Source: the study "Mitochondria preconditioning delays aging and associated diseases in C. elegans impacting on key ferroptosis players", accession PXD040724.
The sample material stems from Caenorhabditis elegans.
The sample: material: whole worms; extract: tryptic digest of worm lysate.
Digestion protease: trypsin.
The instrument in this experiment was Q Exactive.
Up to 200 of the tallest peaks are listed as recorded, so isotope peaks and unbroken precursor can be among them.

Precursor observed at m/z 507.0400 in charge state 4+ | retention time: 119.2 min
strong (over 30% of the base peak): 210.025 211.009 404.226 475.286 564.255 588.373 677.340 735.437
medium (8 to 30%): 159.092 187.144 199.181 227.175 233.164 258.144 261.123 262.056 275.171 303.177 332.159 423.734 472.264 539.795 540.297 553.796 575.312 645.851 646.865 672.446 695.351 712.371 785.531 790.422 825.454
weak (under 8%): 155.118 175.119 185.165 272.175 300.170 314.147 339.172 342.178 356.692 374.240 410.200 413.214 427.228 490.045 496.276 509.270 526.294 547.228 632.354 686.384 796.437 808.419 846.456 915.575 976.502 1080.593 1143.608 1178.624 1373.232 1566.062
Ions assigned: 275.171 is y2, 374.240 is y3, 475.286 is y4, 588.373 is y5, 735.437 is y6, 846.456 is b7, 423.734 is b7++, 472.264 is b8++, 553.796 is b9++, 645.851 is b11++, 258.144 is y2-NH3, 332.159 is internal PYA
Proposed peptide: VKRPSMFPYALFITVQK
ID confidence: 99%
Calculated monoisotopic mass: 2024.1281 Da; Precursor error: +1.4 ppm; Share of listed intensity explained: 26%; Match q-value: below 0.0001; Protein match: ZP domain-containing protein (CELE_F52E1.14, Q2PJ97); Species: Caenorhabditis elegans; Neutral mass: 2024.131 Da